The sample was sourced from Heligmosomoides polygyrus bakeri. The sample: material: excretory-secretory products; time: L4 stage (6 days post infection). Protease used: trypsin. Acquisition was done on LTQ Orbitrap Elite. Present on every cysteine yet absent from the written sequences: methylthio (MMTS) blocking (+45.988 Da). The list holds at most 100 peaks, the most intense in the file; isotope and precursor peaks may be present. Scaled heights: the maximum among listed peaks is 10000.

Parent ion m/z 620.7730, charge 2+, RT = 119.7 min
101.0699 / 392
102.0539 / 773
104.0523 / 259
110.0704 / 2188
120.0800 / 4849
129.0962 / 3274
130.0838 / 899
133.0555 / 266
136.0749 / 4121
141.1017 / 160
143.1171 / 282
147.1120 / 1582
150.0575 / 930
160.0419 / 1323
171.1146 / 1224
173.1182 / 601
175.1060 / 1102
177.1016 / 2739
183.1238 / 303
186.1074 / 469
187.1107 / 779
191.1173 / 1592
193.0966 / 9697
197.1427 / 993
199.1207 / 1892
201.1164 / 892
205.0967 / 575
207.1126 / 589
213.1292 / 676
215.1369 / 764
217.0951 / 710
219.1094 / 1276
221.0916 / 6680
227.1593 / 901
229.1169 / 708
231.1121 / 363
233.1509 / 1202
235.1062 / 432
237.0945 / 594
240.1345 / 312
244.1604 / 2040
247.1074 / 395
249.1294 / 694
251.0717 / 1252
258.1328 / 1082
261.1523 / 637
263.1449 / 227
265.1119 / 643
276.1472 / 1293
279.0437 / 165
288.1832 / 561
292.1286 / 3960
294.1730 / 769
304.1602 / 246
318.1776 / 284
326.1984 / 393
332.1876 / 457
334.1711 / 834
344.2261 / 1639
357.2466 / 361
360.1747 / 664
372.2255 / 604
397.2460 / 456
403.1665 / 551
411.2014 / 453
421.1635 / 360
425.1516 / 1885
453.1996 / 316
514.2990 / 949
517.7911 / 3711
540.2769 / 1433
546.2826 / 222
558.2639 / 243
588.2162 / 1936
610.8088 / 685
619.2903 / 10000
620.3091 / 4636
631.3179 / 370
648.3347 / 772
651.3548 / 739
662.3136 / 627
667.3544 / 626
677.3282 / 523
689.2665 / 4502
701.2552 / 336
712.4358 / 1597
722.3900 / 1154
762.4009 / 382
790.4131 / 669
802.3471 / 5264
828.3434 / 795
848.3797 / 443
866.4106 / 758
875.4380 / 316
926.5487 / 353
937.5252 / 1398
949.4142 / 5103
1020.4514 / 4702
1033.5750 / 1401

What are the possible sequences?
GYAFLTYCEK
Match probability: 0.99

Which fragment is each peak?
147.1120	y1
425.1516	y3
588.2162	y4
689.2665	y5
802.3471	y6
949.4142	y7
1020.4514	y8
221.0916	b2
292.1286	b3
130.0838	y1-17
193.0966	a2
207.1126	YA-28 internal
215.1369	LT internal
235.1062	YA internal
279.0437	CE internal
102.0539	immonium E
120.0800	immonium F
136.0749	immonium Y

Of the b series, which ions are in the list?
b2 and b3.

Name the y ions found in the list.
y1, y3, y4, y5, y6, y7 and y8.

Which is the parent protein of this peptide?
HnRNP-R, Q splicing factor family (HPBE_LOCUS20558, A0A183GE35), residues 229 to 238.

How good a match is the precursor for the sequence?
The expected m/z is 620.7725, making the error +0.8 ppm.